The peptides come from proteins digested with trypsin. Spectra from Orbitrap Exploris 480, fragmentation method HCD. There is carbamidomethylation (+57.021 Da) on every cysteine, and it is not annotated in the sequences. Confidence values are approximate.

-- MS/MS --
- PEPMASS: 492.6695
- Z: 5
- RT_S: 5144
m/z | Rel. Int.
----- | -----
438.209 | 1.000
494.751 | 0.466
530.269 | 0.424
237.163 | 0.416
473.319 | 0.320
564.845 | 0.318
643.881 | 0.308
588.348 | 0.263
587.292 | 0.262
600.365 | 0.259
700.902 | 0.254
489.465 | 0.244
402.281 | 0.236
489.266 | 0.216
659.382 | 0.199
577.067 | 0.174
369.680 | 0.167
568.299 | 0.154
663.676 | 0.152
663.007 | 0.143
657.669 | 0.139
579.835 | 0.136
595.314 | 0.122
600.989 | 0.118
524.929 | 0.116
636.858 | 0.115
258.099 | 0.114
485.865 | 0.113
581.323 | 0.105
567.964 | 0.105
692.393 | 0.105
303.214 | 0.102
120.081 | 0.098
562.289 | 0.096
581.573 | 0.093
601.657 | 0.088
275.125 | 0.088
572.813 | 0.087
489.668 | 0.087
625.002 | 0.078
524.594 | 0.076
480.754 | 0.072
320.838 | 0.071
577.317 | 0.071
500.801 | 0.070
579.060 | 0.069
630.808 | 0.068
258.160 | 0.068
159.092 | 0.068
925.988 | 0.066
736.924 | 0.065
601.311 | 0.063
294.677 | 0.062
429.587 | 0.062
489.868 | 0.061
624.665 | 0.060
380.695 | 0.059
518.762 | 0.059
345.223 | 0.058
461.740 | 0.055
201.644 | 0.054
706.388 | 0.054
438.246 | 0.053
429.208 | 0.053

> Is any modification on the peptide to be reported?
No.

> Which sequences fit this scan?
HHTRIDDIANSATRLVADAVRK [very strong]

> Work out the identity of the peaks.
  201.644 y3++
  237.163 y4++
  275.125 b2+
  294.677 y5++
  303.214 y2+
  380.695 b6++
  402.281 y3+
  429.208 b7-H2O++
  429.587 y12+++
  438.209 b7++
  473.319 y4+
  489.266 precursor-NH3^5
  489.465 precursor-NH3^5 iso1
  489.668 precursor-NH3^5 iso2
  489.868 precursor-NH3^5 iso3
  494.751 b8++
  530.269 b9++
  564.845 y10++
  567.964 b15+++
  568.299 b15+++ iso1
  587.292 b10++
  588.348 y5+
  600.365 y11++
  600.989 b16+++
  624.665 b17+++
  625.002 b17+++ iso1
  630.808 b11++
  643.881 y12++
  659.382 y6+
  663.007 b18+++
  692.393 y13-NH3++
  700.902 y13++

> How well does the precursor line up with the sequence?
The calculated value is m/z 492.6703, and the resulting error is -1.7 ppm.

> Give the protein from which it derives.
Receptor expression-enhancing protein (LOC113496064, A0A7E5VRQ7), residues 152 to 173.